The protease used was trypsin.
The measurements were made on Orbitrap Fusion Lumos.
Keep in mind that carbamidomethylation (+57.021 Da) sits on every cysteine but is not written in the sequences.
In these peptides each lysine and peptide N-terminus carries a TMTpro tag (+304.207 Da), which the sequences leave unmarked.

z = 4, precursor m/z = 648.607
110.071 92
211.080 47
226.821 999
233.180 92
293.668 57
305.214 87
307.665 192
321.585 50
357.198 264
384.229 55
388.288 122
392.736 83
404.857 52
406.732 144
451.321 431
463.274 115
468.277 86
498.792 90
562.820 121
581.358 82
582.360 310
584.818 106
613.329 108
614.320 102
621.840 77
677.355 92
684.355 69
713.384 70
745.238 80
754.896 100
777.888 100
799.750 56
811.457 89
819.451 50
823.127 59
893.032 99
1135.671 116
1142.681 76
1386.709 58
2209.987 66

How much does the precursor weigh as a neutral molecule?
Using (m/z − 1.00728) × 4, the mass is 2590.399 Da.

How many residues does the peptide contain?
Its length is 20 residues.

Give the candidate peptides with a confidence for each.
N(+0.98)GHVVIAGDGQATLGNTVMK (95%)

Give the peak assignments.
451.321 y1, 582.360 y2, 614.320 b3, 307.665 b3^2, 713.384 b4, 357.198 b4^2, 406.732 b5^2, 463.274 b6^2, 498.792 b7^2, 584.818 b9^2, 613.329 b10^2, 677.355 b11^2, 110.071 immonium H, 305.214 cleaved tag

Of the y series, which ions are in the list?
y1 and y2.